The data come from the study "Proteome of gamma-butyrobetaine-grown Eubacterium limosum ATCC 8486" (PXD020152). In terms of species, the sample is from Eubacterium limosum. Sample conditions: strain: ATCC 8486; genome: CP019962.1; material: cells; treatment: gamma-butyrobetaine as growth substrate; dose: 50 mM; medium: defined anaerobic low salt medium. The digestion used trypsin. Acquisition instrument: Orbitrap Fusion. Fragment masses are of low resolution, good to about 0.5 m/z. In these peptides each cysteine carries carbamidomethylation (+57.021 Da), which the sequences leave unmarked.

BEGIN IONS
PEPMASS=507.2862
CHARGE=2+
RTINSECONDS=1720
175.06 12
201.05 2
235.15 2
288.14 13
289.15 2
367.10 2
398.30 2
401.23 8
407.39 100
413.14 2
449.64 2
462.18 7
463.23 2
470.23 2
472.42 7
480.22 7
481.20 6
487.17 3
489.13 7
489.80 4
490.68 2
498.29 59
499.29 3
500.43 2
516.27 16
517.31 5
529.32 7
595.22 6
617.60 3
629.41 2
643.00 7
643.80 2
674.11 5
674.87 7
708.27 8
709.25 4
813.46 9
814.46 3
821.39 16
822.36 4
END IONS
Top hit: EAPSLDIIR
Match confidence: confident
Other contenders: none in contention
Mods: none
Precursor error: +2.5 ppm
Bonds covered: 6 of 8
Ions assigned:
175.06 y1
201.05 b2
288.14 y2
367.10 b4-18
401.23 y3
407.39 y7(2+)
470.23 a5
480.22 b5-18
498.29 precursor-18(2+)
516.27 y4
517.31 y4 13C
595.22 b6-18
629.41 y5
708.27 b7-18
709.25 b7-18 13C
813.46 y7
814.46 y7 13C
821.39 b8-18
822.36 b8-18 13C